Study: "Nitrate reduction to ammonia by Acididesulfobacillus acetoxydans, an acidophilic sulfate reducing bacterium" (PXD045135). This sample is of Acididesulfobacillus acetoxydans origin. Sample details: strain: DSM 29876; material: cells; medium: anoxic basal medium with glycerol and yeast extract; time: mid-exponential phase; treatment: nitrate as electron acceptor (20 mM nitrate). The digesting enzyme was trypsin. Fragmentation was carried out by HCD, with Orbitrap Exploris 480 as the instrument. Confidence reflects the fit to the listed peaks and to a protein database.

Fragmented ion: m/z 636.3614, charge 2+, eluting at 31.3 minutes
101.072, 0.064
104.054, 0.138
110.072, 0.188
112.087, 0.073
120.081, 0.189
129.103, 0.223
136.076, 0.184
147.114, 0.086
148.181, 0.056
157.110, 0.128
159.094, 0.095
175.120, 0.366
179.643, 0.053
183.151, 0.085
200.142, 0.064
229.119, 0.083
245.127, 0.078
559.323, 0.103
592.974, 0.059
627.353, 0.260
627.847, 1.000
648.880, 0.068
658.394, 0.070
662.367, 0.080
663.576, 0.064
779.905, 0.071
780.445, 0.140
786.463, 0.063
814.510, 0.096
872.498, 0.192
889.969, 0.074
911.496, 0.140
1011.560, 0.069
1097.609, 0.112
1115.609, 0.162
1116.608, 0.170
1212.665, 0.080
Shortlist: {"RGWPLLGMVSR": 0.99}
Modifications: none
Monoisotopic mass: 1270.6968 Da
Matched intensity: 60%
Cleavages seen: 6 of 10
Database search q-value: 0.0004
Protein match: Glycogen synthase (glgA, A0A8S0X0U8)
Position in protein: 291-301
Taxon: Acididesulfobacillus acetoxydans
Neutral mass: 1270.708 Da
Residues whose order the peaks leave open: G2-W3, P4-L5, L6-G7, V9-S10
Matched peaks: 175.120: y1, 662.367: y6, 872.498: y8, 1115.609: y10, 780.445: b7, 911.496: b8, 1097.609: b10, 157.110: y1-H2O, 245.127: y2-NH3, 627.353: parent-H2O^2, 627.847: parent-NH3^2, 104.054: imm. M, 112.087: imm. R-NH3, 159.094: imm. W, 1116.608: y10 iso1